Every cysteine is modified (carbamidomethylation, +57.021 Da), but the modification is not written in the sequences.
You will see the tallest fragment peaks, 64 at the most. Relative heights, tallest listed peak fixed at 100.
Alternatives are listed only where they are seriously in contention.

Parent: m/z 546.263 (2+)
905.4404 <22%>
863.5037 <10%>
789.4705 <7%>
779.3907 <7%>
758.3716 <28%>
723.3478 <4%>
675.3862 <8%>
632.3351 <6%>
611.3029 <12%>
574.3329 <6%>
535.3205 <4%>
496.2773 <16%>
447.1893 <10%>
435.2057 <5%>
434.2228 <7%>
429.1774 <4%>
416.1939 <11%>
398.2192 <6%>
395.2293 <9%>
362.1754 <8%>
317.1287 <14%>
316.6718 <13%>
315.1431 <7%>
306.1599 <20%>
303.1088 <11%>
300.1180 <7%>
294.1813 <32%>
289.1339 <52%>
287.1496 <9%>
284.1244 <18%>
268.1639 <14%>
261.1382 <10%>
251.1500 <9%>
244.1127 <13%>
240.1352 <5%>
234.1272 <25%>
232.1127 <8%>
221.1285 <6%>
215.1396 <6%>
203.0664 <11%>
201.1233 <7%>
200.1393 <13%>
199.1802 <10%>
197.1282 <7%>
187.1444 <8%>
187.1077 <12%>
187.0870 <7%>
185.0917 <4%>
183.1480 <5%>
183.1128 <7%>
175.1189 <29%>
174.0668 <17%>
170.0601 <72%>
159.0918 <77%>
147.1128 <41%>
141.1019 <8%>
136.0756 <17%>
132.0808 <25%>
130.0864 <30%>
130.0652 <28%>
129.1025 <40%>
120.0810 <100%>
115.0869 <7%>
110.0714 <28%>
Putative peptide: WFFDTTFK
Chance of being right: 99%
Mods: none | Formula: C56H70N10O13 | Matched intensity: 38% | Bond coverage: 7 of 7
Peak labels:
905.4404 <22%> [y7]
863.5037 <10%> [n/a]
789.4705 <7%> [n/a]
779.3907 <7%> [n/a]
758.3716 <28%> [y6]
723.3478 <4%> [n/a]
675.3862 <8%> [n/a]
632.3351 <6%> [n/a]
611.3029 <12%> [y5]
574.3329 <6%> [n/a]
535.3205 <4%> [n/a]
496.2773 <16%> [y4]
447.1893 <10%> [n/a]
435.2057 <5%> [n/a]
434.2228 <7%> [n/a]
429.1774 <4%> [n/a]
416.1939 <11%> [n/a]
398.2192 <6%> [n/a]
395.2293 <9%> [y3]
362.1754 <8%> [n/a]
317.1287 <14%> [n/a]
316.6718 <13%> [n/a]
315.1431 <7%> [n/a]
306.1599 <20%> [n/a]
303.1088 <11%> [n/a]
300.1180 <7%> [n/a]
294.1813 <32%> [y2]
289.1339 <52%> [n/a]
287.1496 <9%> [n/a]
284.1244 <18%> [n/a]
268.1639 <14%> [n/a]
261.1382 <10%> [n/a]
251.1500 <9%> [n/a]
244.1127 <13%> [n/a]
240.1352 <5%> [n/a]
234.1272 <25%> [n/a]
232.1127 <8%> [n/a]
221.1285 <6%> [n/a]
215.1396 <6%> [n/a]
203.0664 <11%> [n/a]
201.1233 <7%> [n/a]
200.1393 <13%> [n/a]
199.1802 <10%> [n/a]
197.1282 <7%> [n/a]
187.1444 <8%> [n/a]
187.1077 <12%> [n/a]
187.0870 <7%> [n/a]
185.0917 <4%> [n/a]
183.1480 <5%> [n/a]
183.1128 <7%> [n/a]
175.1189 <29%> [n/a]
174.0668 <17%> [n/a]
170.0601 <72%> [n/a]
159.0918 <77%> [imm W]
147.1128 <41%> [y1]
141.1019 <8%> [n/a]
136.0756 <17%> [n/a]
132.0808 <25%> [n/a]
130.0864 <30%> [y1-NH3]
130.0652 <28%> [n/a]
129.1025 <40%> [y1-H2O]
120.0810 <100%> [imm F]
115.0869 <7%> [n/a]
110.0714 <28%> [n/a]

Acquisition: Species in the dataset: Spodoptera frugiperda and Trichoplusia ni. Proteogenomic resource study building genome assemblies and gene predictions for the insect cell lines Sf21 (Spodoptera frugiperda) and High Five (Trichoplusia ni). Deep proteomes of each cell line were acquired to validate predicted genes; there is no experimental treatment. Digestion enzyme: trypsin. Peaks come from MaxQuant's processed lists, in which most multiply charged fragments are given as 1+.